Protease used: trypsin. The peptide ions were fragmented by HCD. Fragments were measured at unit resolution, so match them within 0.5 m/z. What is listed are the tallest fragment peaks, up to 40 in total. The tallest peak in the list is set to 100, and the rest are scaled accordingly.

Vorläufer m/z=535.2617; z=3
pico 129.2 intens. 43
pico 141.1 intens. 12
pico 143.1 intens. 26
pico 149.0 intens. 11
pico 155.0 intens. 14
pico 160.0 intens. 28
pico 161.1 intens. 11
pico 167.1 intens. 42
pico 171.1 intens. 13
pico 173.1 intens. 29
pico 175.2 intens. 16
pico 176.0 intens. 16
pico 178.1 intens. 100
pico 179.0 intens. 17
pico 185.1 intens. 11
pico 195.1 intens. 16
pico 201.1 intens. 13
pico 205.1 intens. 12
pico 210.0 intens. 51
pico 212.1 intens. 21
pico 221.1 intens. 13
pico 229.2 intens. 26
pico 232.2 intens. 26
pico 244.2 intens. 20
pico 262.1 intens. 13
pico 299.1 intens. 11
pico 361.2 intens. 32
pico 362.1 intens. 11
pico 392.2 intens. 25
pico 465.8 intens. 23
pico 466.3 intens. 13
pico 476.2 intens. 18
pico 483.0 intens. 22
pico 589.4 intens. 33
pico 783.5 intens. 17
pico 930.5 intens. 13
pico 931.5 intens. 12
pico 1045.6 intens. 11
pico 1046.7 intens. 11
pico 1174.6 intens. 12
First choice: KTSLEDFH[Carbamidomethyl]LDEGR
Assignment confidence: 90%
Other contenders: none found
Chemical formula: C68H106N20O25; Calculated mass: 1602.7638 Da; Matched intensity: 31%; Backbone bonds with an ion: 9 of 12; Neutral mass: 1602.763 Da
What each peak is: {"y1+": 175.2, "b2-H2O+": 212.1, "y2+": 232.2, "y6+++": 262.1, "y3+": 361.2, "y3+ iso1": 362.1, "y6++ or y9+++": 392.2, "y7++": 465.8, "y4+": 476.2, "y5+": 589.4, "y6+": 783.5, "y7+": 930.5, "y8+": 1045.6, "y9+": 1174.6}